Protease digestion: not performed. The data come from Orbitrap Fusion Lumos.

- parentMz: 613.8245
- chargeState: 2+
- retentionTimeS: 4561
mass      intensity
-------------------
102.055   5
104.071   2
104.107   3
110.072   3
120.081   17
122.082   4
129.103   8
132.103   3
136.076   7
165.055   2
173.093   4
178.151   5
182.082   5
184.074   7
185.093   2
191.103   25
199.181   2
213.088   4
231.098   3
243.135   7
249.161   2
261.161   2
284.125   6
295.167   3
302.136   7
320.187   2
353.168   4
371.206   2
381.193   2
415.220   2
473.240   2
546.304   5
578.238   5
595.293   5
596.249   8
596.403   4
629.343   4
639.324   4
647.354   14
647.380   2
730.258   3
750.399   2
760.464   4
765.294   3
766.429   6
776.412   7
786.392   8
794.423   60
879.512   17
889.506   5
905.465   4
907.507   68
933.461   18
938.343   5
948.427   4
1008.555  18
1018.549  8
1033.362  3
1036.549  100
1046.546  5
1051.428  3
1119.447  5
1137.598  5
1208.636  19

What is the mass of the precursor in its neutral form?
That works out to 1225.634 Da: (m/z − 1.00728) × 2.

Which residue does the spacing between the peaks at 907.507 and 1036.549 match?
It works out to 129.042, which fits glutamate (E) (residue mass 129.043).

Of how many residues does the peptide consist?
A total of 10 residues.

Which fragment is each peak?
1036.549 is b8; 907.507 is b7; 794.423 is b6; 191.103 is y2; 1008.555 is a8; 120.081 is immonium F; 879.512 is a7; 647.354 is b5; 1018.549 is b8-H2O; 776.412 is b6-H2O; 243.135 is LE internal; 302.136 is y3-H2O; 766.429 is a6; 102.055 is immonium E; 1137.598 is b9; 546.304 is b4; 173.093 is y2-H2O; 213.088 is ET-H2O internal; 629.343 is b5-H2O; 231.098 is ET internal; 415.220 is y4-H2O; 261.161 is LF internal

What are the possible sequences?
RLFETFLETA, firm

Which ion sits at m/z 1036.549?
The peak at m/z 1036.549 is assigned to b8, which represents the first 8 residues (RLFETFLE), charge 1+.